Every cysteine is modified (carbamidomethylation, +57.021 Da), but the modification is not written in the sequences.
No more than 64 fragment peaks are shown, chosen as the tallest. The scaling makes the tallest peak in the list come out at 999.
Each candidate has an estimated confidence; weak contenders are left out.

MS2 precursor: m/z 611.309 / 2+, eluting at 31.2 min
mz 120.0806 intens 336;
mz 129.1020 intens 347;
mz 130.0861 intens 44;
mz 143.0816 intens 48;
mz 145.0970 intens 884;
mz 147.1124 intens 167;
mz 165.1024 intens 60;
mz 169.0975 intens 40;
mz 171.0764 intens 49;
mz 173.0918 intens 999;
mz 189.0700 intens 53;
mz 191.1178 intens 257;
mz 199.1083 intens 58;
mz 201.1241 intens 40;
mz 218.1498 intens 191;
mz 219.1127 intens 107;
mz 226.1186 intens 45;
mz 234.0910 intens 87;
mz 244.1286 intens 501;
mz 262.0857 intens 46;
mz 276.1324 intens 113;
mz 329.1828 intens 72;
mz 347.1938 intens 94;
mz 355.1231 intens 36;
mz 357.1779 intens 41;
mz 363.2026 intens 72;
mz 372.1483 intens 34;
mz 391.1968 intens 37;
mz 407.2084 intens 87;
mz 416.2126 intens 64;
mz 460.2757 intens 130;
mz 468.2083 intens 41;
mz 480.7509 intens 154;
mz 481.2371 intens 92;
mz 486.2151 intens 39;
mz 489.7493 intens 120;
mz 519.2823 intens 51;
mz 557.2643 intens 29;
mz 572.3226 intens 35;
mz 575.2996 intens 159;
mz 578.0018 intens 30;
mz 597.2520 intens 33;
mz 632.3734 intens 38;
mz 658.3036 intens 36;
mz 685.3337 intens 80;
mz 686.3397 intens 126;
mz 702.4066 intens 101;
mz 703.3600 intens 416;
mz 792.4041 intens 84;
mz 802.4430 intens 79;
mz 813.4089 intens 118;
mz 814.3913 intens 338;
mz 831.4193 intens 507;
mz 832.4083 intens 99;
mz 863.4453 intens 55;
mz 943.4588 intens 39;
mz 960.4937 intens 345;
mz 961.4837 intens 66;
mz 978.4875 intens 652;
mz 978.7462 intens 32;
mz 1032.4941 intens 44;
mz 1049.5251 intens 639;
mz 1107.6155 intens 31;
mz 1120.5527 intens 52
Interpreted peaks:
173.0918  b2+
145.0970  a2+
978.4875  y8+
1049.5251  y9+
831.4193  y7+
244.1286  b3+
703.3600  y6+
129.1020  y1-H2O+
814.3913  y7-NH3+
120.0806  imm. F
191.1178  internal-AF-CO
218.1498  y2+
147.1124  y1+
575.2996  y5+
460.2757  y4+
686.3397  y6-NH3+
489.7493  y8++
813.4089  y7-H2O+
276.1324  internal-FQ
219.1127  internal-AF
347.1938  y3+
481.2371  y8-NH3++
407.2084  y7-H2O++
329.1828  y3-H2O+
363.2026  a4+
416.2126  y7++
1120.5527  y10+
143.0816  internal-AA
226.1186  b3-H2O+
130.0861  y1-NH3+
1032.4941  y9-NH3+
357.1779  internal-QDL
201.1241  y2-NH3+
486.2151  internal-QDLE
391.1968  b4+
372.1483  internal-QQD
Sequences that fit:
1. TAAFQQDLEAK - 0.99
Modifications: none
Explained intensity: 81%
Cleavages seen: 10 of 10
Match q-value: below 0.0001
Order not shown by the fragments: none

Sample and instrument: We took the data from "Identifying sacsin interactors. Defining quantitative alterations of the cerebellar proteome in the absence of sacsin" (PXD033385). The study's record names Homo sapiens and Mus musculus. Recorded for this sample: strain: C57BL/6; material: cerebellum; genotype: Sacs knockout; extract: whole tissue lysate (8 M urea); method: Orbitrap Exploris 480. Proteins were proteolysed with trypsin. The experiment used HCD for fragmentation.